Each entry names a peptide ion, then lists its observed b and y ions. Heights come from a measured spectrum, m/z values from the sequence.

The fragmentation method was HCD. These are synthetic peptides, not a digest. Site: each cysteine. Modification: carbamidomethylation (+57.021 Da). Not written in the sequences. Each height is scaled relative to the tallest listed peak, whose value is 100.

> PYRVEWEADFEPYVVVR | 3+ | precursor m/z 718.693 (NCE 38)
175.119	18	y1+
261.123	22	b2+
274.187	5	y2+
323.171	4	b5++
366.724	11	y6++
373.256	13	y3+
416.211	6	b6++
417.224	8	b3+
472.324	23	y4+
480.732	11	b7++
516.251	5	b8++
573.764	10	b9++
635.388	24	y5+
645.336	24	b5+
732.440	100	y6+
831.415	14	b6+
861.483	12	y7+
960.457	13	b7+
1008.551	9	y8+
1031.495	4	b8+
1123.578	5	y9+
1146.521	33	b9+
1194.615	3	y10+
1293.590	3	b10+
1323.658	1	y11+
1422.632	3	b11+

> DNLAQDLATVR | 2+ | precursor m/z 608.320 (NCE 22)
175.119	11	y1+
230.077	80	b2+
274.187	7	y2+
343.161	70	b3+
375.235	23	y3+
401.725	6	y7++
414.198	40	b4+
437.243	2	y8++
446.272	28	y4+
493.785	22	y9++
542.257	7	b5+
550.807	2	y10++
559.356	15	y5+
657.284	5	b6+
674.383	50	y6+
770.368	6	b7+
802.442	100	y7+
841.405	6	b8+
873.479	100	y8+
942.453	2	b9+
986.563	18	y9+
1041.521	1	b10+

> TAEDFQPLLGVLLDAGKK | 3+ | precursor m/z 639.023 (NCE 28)
147.113	14	y1+
173.092	71	b2+
302.135	11	b3+
403.266	11	y4+
417.162	9	b4+
450.779	9	y9++
507.321	11	y10++
518.293	14	y5+
612.390	75	y12++
631.377	18	y6+
676.419	23	y13++
692.289	15	b6+
744.461	19	y7+
749.953	16	y14++
807.467	51	y15++
871.988	100	y16++
900.551	42	y9+
907.507	16	y17++
1013.635	13	y10+
1223.772	34	y12+

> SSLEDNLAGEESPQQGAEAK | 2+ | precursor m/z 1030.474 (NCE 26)
147.113	4	y1+
218.150	7	y2+
288.155	3	b3+
347.193	8	y3+
417.198	6	b4+
418.230	5	y4+
475.251	20	y5+
532.225	5	b5+
587.273	1	y11++
603.310	9	y6+
646.268	7	b6+
651.302	1	y13++
707.844	1	y14++
731.368	7	y7+
759.352	23	b7+
822.379	1	y16++
828.421	50	y8+
830.389	10	b8+
886.900	1	y17++
887.411	3	b9+
915.453	36	y9+
943.442	4	y18++
1016.453	6	b10+
1044.496	28	y10+
1145.496	5	b11+
1173.538	13	y11+
1230.560	100	y12+
1232.528	6	b12+
1301.597	86	y13+
1414.681	14	y14+
1457.639	1	b14+
1528.724	9	y15+
1585.698	3	b15+
1643.751	10	y16+
1713.756	2	b17+
1772.793	2	y17+
1842.799	1	b18+

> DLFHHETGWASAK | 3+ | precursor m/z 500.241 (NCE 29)
147.113	22	y1+
218.150	9	y2+
229.118	28	b2+
281.653	2	y5++
305.182	14	y3+
310.164	1	y6++
325.656	5	b5++
360.687	1	y7++
376.219	19	y4+
390.177	15	b6++
440.701	14	b7++
469.212	5	b8++
493.738	34	y9++
513.246	6	b4+
562.268	58	y10++
597.770	9	b10++
619.320	23	y6+
635.802	100	y11++
641.286	9	b11++
650.305	9	b5+
676.805	1	b12++
692.344	4	y12++
720.367	18	y7+
779.347	4	b6+
849.410	10	y8+
880.395	1	b7+
937.416	3	b8+
986.469	19	y9+

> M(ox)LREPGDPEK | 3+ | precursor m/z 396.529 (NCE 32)
147.113	37	y1+
187.108	11	y3++
209.118	1	b3++
261.127	1	b2+
273.639	2	b4++
276.155	16	y2+
321.658	3	y6++
322.165	1	b5++
350.676	1	b6++
373.208	100	y3+
408.189	1	b7++
417.228	4	b3+
464.230	4	y8++
488.235	5	y4+
520.772	4	y9++
545.257	10	y5+
546.270	13	b4+
642.309	9	y6+
643.323	2	b5+
700.345	2	b6+
771.352	1	y7+
815.372	4	b7+

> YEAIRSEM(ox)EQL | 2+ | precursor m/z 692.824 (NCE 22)
260.160	12	y2+
293.113	34	b2+
364.150	15	b3+
389.203	4	y3+
477.234	4	b4+
498.726	3	b8++
536.238	5	y4+
563.248	15	b9++
627.277	100	b10++
633.336	15	b5+
752.313	4	y6+
849.410	9	b7+
908.414	12	y7+
996.445	15	b8+
1021.498	6	y8+
1092.535	28	y9+
1125.488	25	b9+
1253.547	6	b10+

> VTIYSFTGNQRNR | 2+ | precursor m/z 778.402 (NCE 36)
175.119	48	y1+
201.123	100	b2+
289.162	26	y2+
314.207	12	b3+
372.697	8	y6++
423.220	9	y7++
445.263	3	y3+
477.271	7	b4+
496.755	16	y8++
540.271	24	y9++
621.802	44	y10++
678.344	45	y11++
687.365	4	y5+
728.868	43	y12++
744.386	17	y6+
845.434	21	y7+
992.502	18	y8+
1079.534	42	y9+
1242.597	30	y10+
1267.643	7	b11+
1355.682	8	y11+
1381.686	11	b12+

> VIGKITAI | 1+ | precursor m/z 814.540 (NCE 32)
203.139	2	y2+
213.160	21	b2+
270.181	7	b3+
304.187	2	y3+
398.276	45	b4+
417.271	2	y4+
511.360	100	b5+
545.366	7	y5+
602.387	22	y6+
612.408	34	b6+
683.445	38	b7+
715.471	2	y7+

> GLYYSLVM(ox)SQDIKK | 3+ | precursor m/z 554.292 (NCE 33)
147.113	27	y1+
171.113	49	b2+
275.208	31	y2+
334.176	18	b3+
388.292	20	y3+
433.226	17	y7++
482.760	37	y8++
497.239	1	b4+
503.319	15	y4+
539.302	34	y9++
582.818	100	y10++
584.271	1	b5+
631.377	10	y5+
664.350	75	y11++
718.409	50	y6+
745.882	44	y12++
865.445	69	y7+
964.513	48	y8+
1077.597	15	y9+
1164.629	33	y10+
1327.693	2	y11+